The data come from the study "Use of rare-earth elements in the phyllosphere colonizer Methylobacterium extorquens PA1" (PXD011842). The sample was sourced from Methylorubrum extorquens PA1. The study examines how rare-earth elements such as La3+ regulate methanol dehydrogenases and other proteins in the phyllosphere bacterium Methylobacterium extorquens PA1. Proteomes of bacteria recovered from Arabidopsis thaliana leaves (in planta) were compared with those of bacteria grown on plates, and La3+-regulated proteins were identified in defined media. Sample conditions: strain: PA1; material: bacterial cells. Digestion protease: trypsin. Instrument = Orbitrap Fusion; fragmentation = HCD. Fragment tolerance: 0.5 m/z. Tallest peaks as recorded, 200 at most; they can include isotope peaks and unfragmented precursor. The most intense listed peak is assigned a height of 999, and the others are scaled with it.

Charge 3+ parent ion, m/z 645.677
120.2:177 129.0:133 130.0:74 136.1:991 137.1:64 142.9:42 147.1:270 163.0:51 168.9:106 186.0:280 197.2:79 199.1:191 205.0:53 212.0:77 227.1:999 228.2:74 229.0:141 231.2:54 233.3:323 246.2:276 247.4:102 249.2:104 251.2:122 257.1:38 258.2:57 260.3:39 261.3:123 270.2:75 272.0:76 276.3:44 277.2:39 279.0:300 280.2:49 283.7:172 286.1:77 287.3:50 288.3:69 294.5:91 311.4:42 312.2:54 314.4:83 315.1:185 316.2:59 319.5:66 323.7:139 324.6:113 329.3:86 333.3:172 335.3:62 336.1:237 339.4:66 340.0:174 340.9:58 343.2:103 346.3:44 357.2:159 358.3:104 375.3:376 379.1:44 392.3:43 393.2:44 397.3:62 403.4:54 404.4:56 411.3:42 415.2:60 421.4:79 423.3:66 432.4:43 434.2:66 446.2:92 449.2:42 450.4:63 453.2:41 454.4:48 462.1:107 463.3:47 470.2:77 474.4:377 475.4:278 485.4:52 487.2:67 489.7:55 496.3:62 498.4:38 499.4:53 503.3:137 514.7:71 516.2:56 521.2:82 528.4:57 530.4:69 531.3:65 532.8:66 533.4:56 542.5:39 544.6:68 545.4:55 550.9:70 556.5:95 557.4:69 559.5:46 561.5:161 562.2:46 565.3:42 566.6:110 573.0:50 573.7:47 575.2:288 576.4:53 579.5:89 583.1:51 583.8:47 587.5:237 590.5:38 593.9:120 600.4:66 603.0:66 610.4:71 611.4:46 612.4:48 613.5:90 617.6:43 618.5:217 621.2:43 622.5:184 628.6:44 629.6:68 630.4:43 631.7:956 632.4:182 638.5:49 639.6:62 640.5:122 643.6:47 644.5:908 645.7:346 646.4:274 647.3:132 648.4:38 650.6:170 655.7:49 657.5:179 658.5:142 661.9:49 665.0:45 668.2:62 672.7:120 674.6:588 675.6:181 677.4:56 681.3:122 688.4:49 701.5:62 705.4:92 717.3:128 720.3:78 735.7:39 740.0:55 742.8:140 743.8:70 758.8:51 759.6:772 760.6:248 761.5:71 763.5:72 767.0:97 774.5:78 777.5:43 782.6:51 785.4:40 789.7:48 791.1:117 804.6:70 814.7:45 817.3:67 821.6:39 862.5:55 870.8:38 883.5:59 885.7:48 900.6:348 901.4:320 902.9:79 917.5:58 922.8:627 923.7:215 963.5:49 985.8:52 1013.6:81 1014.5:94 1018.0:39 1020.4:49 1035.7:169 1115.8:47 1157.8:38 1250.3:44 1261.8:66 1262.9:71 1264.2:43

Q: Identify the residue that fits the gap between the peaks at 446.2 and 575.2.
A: That is a gap of 129.0, so it matches glutamate (E) (residue mass 129.0).

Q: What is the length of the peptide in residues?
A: The peptide has 17 residues.

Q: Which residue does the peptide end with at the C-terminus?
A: K, that is, lysine.

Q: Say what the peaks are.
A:
147.1  y1 +K
246.2  y2 +V
375.3  y3 +E
474.4  y4 +V
587.5  y5 +I
294.5  y5(2+)
759.6  y7 +DG
922.8  y8 +Y
462.1  y8(2+)
1035.7  y9 +I
1261.8  y11 +PE
631.7  y11(2+)
681.3  y12(2+) +V
261.3  b2 +LF
446.2  b4 +GQ
575.2  b5 +E
674.6  b6 +V
900.6  b8 +PE
1013.6  b9 +I
233.3  a2
120.2  imm F
136.1  imm Y
675.6  b6 M+1
760.6  y7 M+1
923.7  y8 M+1

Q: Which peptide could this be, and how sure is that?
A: LFGQEVPEIYDGIVEVK, 99%

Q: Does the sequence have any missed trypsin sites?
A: None present.

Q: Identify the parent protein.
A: Transcription termination/antitermination protein NusA (nusA, A0A2N9AQV6), residues 213 to 229.